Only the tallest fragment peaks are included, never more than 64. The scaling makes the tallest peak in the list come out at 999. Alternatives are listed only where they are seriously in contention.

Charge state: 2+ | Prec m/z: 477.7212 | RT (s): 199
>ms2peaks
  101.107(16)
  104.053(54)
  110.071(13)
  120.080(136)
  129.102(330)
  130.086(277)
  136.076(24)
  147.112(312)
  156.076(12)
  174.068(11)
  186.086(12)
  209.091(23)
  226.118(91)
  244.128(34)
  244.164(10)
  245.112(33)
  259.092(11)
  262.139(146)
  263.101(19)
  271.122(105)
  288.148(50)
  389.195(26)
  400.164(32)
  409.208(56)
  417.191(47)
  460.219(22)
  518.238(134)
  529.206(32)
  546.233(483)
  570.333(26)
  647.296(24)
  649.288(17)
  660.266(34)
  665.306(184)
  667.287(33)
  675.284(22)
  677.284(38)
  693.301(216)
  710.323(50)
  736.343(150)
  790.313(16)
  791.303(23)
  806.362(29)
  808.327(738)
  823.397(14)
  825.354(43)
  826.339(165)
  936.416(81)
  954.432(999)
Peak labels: {"147.11": "y1+", "262.14": "y2+", "409.21": "y3+", "667.29": "y5+", "823.40": "y6+", "288.15": "b2+", "417.19": "b3+", "546.23": "b4+", "693.30": "b5+", "808.33": "b6+", "129.10": "y1-H2O+", "130.09": "y1-NH3+", "244.13": "y2-H2O+", "245.11": "y2-NH3+", "649.29": "y5-H2O+", "806.36": "y6-NH3+", "271.12": "b2-NH3+", "400.16": "b3-NH3+", "529.21": "b4-NH3+", "675.28": "b5-H2O+", "790.31": "b6-H2O+", "791.30": "b6-NH3+", "389.20": "a3+", "518.24": "a4+", "665.31": "a5+", "954.43": "precursor+", "259.09": "int(EE)", "263.10": "int(FD)", "101.11": "imm. K", "104.05": "imm. M", "120.08": "imm. F"}
Likeliest peptide: MREEFDK
Posterior probability: 0.99
Mods: none; Elemental formula: C40H63N11O14S; Error: +0.2 ppm; Bonds covered: 6 of 6; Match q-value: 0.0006; Stretches of unproven order: none

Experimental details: Protein digestion was performed with trypsin. The measurements were made on Orbitrap Fusion Lumos.